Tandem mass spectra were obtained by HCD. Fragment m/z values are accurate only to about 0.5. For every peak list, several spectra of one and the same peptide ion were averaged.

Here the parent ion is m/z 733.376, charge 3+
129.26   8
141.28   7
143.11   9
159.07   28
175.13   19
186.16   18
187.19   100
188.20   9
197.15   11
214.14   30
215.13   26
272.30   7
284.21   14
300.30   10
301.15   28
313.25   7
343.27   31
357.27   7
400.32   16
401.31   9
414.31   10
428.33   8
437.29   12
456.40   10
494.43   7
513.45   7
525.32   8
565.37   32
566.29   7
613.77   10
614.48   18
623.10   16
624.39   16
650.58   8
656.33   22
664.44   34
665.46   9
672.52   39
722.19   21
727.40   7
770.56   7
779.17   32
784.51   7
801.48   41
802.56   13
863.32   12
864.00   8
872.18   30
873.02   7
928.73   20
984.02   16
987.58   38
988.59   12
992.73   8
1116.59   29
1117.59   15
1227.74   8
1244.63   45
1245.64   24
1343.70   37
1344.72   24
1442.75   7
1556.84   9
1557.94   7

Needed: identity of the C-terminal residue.
Arginine [R].

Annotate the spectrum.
[(175.13, "y(1)"), (437.29, "y(3)"), (565.37, "y(4)"), (664.44, "y(5)"), (801.48, "y(6)"), (987.58, "y(7)"), (494.43, "y(7)++"), (1116.59, "y(8)"), (1244.63, "y(9)"), (623.10, "y(9)++"), (1343.70, "y(10)"), (672.52, "y(10)++"), (1442.75, "y(11)"), (722.19, "y(11)++"), (1556.84, "y(12)"), (779.17, "y(12)++"), (872.18, "y(13)++"), (928.73, "y(14)++"), (992.73, "y(15)++"), (343.27, "b(3)"), (456.40, "b(4)"), (272.30, "y(2)-H2O"), (784.51, "y(6)-NH3"), (197.15, "b(2)-H2O"), (624.39, "b(5)-H2O"), (187.19, "a(2)"), (727.40, "precursor-H2O+++"), (159.07, "imm(W)"), (566.29, "y(4) 13C"), (665.46, "y(5) 13C"), (802.56, "y(6) 13C"), (988.59, "y(7) 13C"), (1117.59, "y(8) 13C"), (1245.64, "y(9) 13C"), (1344.72, "y(10) 13C"), (1557.94, "y(12) 13C")]

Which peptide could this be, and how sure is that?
{"TLQLWNVVQEWHVQFDR": 0.99}

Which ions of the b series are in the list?
b3 and b4.

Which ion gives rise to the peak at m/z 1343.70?
The ion y(10) gives the peak at m/z 1343.70; it corresponds to the last 10 residues (VQEWHVQFDR), charge 1+.

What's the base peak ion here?
m/z 187.19 is due to a(2), that is, the first 2 residues (TL), charge 1+, minus CO.